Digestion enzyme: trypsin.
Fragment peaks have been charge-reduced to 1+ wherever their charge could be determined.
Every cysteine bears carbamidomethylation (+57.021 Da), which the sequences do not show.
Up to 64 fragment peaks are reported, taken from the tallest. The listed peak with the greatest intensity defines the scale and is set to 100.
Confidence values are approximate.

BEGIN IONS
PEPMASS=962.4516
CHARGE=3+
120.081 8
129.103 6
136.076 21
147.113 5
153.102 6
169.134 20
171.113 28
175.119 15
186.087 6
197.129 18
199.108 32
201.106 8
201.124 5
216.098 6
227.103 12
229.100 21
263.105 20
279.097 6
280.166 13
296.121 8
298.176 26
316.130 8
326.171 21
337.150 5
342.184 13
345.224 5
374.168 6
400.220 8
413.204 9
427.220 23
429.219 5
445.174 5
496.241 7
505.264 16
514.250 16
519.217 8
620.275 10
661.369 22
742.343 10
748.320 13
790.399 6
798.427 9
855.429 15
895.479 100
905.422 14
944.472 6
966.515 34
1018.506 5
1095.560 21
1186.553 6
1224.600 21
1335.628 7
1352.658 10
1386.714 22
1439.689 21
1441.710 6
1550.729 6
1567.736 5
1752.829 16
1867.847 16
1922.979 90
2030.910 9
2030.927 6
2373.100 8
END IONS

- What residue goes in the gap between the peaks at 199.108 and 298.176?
  The residue matching the gap of 99.068 is valine (V), residue mass 99.068.

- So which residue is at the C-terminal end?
  Leucine or isoleucine (L/I)

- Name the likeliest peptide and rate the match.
  TPVESPMIYDGQQSQEEAPHRPEFL (almost certain, 99%)

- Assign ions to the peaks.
  120.081 Imm-F
136.076 Imm-Y
169.134 internal PV-CO
171.113 a_2
186.087 internal GQ
197.129 internal PV
199.108 b_2
201.106 internal PM-CO
216.098 internal QS
227.103 internal PE
229.100 internal PM
279.097 internal YD
280.166 b_3-H2O
298.176 b_3
316.130 internal SPM
326.171 internal PVE
342.184 internal PMI
374.168 internal PEF
413.204 internal PVES
427.220 b_4
429.219 internal SPMI
445.174 internal ESPM
496.241 b_5-H2O
505.264 y_4
514.250 b_5
620.275 internal PMIYD
661.369 y_5
742.343 b_7
798.427 y_6
855.429 b_8
895.479 y_7
966.515 y_8
1095.560 y_9
1186.553 y_20(2+)
1224.600 y_10
1335.628 y_11-NH3
1352.658 y_11
1439.689 y_12
1550.729 y_13-NH3
1567.736 y_13
1752.829 y_15
1867.847 y_16
2030.927 y_17

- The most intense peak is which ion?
  m/z 895.479 is labelled y_7, which refers to the last 7 residues (PHRPEFL), charge 1+.